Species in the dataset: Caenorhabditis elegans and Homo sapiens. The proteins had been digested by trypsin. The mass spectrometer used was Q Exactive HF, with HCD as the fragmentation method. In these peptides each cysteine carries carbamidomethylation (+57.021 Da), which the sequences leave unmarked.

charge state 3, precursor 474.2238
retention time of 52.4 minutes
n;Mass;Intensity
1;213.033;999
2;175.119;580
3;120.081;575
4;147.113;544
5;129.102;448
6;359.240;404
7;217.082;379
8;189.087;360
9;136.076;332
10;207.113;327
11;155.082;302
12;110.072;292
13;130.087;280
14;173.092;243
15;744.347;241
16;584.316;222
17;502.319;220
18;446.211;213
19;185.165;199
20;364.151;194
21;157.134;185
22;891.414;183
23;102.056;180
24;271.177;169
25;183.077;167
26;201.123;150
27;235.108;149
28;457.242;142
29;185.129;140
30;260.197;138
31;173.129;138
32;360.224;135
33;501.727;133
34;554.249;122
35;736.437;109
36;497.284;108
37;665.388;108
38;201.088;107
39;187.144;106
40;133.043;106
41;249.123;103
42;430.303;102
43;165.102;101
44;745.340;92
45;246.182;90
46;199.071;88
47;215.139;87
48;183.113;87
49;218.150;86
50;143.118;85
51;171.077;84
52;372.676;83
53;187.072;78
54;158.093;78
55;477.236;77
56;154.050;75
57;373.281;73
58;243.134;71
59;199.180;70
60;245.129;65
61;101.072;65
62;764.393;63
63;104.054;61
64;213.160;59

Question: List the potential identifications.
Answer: EALSEFCSHNVK
How sure: 99%

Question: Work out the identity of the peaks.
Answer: y1 = 147.11, y2 = 246.18, y3 = 360.22, y4 = 497.28, y5 = 584.32, y6 = 744.35, y6++ = 372.68, y7 = 891.41, y7++ = 446.21, y9++ = 554.25, b2 = 201.09, y1-H2O = 129.10, y1-NH3 = 130.09, y8-H2O++ = 501.73, b2-H2O = 183.08, a1 = 102.06, a2 = 173.09, int(SEF) = 364.15, int(LSEF) = 477.24, immonium H = 110.07, immonium F = 120.08, immonium C(cam) = 133.04

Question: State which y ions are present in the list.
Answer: y1, y2, y3, y4, y5, y6, y7 and y9.

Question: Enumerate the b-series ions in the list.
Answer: b2.